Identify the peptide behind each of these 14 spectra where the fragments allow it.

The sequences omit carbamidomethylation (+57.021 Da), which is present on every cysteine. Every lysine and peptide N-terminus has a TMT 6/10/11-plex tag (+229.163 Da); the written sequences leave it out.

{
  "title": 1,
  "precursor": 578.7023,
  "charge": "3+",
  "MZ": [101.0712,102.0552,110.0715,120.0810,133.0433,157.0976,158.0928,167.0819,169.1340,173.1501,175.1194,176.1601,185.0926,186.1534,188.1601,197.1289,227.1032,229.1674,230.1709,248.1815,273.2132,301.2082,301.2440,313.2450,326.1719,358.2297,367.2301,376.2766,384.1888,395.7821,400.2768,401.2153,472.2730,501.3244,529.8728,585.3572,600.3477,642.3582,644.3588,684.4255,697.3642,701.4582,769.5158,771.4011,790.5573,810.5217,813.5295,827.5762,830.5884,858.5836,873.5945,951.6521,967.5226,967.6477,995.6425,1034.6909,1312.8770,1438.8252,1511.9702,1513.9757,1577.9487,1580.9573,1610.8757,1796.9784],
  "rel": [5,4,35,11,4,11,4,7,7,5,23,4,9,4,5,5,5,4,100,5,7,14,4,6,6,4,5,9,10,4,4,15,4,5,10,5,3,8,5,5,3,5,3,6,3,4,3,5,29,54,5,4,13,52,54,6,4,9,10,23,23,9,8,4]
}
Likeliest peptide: QNLVIM(ox)GKK
Assignment confidence: fair
Assignments: y1+ = 376.2766 | y3+ = 790.5573 | y3++ = 395.7821 | b1+ = 358.2297 | b2+ = 472.2730 | b3+ = 585.3572 | b4+ = 684.4255 | y4-CH4SO+ = 873.5945 | y8-CH4SO+ = 1312.8770 | imm Q = 101.0712 | intact tag = 230.1709

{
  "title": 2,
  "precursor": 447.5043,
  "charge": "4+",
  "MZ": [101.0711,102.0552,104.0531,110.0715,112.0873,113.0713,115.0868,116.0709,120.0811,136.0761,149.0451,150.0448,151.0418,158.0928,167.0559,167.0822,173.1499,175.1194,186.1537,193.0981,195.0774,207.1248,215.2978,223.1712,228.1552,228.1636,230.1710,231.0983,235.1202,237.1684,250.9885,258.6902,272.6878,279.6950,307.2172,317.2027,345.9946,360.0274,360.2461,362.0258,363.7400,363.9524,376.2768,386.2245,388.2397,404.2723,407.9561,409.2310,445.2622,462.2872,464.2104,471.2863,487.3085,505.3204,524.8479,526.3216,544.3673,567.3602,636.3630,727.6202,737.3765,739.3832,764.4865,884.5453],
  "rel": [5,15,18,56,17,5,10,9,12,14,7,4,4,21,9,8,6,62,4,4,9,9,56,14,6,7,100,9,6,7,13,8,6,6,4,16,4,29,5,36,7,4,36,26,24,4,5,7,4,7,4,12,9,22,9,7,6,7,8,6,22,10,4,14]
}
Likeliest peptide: AQWRVDSNGAPK
Assignment confidence: speculative
Assignments: y1+ = 376.2768 | y2++ = 237.1684 | y3+ = 544.3673 | y3++ = 272.6878 | b4++ = 386.2245 | imm Q = 101.0711 | imm R-NH3 = 112.0873 | intact tag = 230.1710

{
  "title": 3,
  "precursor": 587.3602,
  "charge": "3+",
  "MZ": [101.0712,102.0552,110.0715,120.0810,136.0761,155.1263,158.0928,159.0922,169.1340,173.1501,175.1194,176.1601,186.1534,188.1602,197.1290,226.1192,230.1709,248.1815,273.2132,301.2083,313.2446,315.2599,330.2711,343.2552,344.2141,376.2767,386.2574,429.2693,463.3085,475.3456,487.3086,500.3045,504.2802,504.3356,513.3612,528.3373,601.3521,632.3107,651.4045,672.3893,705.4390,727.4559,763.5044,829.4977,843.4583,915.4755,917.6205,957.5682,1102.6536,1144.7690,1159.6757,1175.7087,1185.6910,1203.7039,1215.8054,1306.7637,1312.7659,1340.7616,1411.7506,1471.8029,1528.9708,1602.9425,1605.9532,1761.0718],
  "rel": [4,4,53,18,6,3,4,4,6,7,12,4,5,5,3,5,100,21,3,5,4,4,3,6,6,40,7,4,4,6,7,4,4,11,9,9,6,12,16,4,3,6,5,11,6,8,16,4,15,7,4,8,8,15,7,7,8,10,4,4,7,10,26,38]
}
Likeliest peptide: NALWEPKSK
Assignment confidence: fair
Assignments: y1+ = 376.2767 | y2+ = 463.3085 | y4+ = 917.6205 | b1+ = 344.2141 | b3+ = 528.3373 | b5+ = 843.4583 | imm E = 102.0552 | imm W = 159.0922 | intact tag = 230.1709

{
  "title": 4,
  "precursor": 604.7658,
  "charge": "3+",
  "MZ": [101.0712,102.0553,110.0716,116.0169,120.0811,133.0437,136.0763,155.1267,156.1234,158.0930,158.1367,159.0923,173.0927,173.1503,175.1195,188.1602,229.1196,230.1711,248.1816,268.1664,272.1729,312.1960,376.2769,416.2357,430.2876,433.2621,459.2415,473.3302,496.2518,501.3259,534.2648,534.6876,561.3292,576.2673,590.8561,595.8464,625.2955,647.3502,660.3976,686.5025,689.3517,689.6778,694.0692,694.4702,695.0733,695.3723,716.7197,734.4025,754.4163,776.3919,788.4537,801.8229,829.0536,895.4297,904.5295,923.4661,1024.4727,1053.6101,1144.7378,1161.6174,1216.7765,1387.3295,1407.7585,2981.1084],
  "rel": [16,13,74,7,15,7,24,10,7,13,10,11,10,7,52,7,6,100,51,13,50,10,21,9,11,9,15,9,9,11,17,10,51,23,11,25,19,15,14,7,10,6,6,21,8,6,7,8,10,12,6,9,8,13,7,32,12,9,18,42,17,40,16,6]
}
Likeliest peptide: unassigned

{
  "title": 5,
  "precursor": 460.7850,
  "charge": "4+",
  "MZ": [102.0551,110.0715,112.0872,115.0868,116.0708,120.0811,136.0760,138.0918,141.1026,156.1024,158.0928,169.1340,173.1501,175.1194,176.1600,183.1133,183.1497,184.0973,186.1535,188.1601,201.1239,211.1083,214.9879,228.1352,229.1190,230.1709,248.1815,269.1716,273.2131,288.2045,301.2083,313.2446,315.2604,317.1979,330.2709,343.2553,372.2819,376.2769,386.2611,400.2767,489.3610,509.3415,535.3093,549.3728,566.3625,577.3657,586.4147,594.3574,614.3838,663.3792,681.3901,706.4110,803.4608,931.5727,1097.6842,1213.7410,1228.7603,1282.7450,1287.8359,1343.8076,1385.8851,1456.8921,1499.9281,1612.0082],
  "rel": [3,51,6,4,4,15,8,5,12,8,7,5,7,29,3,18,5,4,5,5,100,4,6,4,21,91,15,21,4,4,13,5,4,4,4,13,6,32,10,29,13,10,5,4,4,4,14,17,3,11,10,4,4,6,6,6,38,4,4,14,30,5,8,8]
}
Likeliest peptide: no confident match

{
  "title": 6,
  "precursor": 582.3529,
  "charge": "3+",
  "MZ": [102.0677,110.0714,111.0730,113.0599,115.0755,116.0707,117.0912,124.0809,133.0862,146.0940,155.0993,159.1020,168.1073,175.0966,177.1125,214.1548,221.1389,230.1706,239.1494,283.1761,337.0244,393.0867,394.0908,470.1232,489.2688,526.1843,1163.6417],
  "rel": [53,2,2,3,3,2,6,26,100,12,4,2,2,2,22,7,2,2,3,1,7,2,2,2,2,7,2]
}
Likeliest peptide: unassigned

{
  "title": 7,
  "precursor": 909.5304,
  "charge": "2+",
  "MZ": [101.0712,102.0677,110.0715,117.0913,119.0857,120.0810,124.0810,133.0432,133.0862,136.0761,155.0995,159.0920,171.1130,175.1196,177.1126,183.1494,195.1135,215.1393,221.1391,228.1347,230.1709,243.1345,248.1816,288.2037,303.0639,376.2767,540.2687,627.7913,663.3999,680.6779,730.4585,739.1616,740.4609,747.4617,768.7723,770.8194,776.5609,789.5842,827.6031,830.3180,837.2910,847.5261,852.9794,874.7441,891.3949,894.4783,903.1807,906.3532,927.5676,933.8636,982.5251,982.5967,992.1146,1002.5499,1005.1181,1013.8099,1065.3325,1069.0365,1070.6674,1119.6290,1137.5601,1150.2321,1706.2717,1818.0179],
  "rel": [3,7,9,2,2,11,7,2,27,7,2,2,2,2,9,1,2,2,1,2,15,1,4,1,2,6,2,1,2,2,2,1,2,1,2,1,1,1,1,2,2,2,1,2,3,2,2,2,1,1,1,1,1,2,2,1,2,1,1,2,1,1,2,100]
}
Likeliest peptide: none found

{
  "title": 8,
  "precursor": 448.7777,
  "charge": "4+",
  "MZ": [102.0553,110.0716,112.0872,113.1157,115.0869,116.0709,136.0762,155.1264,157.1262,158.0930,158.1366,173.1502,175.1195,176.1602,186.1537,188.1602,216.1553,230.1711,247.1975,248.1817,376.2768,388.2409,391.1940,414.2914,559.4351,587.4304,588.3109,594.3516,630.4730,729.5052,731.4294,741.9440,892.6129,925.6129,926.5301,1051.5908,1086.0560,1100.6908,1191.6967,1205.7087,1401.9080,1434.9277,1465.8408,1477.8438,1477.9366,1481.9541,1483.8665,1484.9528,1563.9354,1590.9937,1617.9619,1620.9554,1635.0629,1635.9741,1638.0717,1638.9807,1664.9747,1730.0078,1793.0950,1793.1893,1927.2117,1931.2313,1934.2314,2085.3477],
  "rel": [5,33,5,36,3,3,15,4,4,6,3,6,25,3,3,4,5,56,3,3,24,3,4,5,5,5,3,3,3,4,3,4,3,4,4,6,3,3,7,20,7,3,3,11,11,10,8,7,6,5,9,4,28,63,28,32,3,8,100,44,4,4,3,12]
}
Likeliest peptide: SAVKKAESER
Assignment confidence: tentative
Assignments: y1+ = 175.1195 | y3+ = 391.1940 | b2+ = 388.2409 | b7+ = 1401.9080 | y1-NH3+ = 158.0930 | imm E = 102.0553 | imm R-NH3 = 112.0872 | intact tag = 230.1711

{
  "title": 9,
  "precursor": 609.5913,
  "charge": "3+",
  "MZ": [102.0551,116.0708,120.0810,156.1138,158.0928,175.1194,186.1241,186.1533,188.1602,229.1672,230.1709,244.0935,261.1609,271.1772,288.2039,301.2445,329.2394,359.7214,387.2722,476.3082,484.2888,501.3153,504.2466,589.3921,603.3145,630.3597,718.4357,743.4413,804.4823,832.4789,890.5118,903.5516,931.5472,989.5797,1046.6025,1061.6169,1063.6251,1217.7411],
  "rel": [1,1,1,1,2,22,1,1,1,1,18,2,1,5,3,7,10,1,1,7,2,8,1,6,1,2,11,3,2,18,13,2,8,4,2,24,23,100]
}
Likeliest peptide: no confident match

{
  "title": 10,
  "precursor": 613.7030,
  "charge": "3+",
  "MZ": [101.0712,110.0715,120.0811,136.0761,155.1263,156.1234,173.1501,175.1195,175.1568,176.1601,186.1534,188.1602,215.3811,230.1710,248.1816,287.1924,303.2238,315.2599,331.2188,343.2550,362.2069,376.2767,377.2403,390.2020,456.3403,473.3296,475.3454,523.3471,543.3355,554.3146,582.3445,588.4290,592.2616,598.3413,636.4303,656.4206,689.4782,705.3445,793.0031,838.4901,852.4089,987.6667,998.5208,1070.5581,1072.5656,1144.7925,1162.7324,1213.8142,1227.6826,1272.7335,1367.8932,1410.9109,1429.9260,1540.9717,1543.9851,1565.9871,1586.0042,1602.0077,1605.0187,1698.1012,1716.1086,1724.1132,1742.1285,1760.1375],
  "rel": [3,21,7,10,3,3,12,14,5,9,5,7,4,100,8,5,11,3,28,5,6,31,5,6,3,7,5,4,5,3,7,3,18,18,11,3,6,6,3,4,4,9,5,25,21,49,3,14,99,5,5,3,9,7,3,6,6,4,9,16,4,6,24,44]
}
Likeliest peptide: no peptide assigned

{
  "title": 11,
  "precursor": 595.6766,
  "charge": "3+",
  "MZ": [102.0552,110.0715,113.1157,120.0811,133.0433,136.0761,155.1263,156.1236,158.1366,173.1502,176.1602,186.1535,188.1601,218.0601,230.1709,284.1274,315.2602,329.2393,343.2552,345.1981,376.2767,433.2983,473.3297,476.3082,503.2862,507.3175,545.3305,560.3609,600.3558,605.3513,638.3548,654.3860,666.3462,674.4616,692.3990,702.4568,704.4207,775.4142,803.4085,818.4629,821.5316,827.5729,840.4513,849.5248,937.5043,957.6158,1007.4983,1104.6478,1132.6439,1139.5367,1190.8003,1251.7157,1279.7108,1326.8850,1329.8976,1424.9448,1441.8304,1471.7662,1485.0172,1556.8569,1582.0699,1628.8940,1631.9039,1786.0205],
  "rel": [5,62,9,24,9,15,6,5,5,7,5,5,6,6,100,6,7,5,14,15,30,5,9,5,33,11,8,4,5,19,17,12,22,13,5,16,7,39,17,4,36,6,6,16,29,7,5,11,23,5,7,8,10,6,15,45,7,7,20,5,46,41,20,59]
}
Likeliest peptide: not identified

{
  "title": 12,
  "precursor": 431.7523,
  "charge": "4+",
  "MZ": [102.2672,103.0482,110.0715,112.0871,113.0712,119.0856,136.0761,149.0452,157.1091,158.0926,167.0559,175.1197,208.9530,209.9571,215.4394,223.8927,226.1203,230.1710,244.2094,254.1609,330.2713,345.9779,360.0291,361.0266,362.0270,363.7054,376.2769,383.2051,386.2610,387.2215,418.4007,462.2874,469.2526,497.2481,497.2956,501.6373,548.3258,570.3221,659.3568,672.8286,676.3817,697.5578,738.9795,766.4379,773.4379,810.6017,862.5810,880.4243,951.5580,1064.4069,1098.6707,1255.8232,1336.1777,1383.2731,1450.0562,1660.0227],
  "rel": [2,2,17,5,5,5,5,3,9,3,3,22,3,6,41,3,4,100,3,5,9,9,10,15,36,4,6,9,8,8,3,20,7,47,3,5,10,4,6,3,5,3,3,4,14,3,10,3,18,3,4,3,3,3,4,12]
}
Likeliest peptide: no reliable match

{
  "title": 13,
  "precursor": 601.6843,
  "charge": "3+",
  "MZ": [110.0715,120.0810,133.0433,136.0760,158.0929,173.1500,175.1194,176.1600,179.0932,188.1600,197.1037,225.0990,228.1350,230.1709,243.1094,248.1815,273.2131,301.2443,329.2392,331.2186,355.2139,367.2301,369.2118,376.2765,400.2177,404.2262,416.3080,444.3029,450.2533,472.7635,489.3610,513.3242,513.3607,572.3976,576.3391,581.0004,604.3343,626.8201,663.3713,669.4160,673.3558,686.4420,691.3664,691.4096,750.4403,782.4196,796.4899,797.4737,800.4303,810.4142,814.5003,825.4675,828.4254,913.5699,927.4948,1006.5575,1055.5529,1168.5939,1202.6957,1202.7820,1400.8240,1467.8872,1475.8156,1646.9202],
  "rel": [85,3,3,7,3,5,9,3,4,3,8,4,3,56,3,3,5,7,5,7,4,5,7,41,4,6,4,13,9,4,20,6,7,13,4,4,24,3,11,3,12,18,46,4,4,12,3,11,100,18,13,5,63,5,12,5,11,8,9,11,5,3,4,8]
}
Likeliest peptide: unassigned

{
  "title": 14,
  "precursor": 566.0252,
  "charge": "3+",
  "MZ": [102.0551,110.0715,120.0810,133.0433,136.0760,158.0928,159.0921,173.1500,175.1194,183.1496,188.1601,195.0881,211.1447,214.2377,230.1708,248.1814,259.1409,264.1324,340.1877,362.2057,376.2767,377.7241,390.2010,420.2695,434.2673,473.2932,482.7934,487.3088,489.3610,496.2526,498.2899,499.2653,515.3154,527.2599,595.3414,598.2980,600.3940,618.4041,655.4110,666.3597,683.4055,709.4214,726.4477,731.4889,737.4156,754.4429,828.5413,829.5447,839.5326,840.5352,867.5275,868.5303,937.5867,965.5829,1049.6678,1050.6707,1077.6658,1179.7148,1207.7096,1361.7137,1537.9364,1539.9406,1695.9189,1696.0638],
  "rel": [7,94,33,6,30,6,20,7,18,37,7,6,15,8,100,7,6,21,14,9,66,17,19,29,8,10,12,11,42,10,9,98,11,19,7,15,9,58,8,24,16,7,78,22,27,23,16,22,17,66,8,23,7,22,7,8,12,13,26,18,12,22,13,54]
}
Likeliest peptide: unknown

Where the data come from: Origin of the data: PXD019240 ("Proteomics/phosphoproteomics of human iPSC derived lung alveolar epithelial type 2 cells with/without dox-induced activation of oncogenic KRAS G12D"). Sample species: Homo sapiens. The proteins underwent trypsin digestion. The spectra were recorded on Q Exactive HF-X. Fragment m/z values are singly charged equivalents where a charge could be assigned, and as recorded otherwise.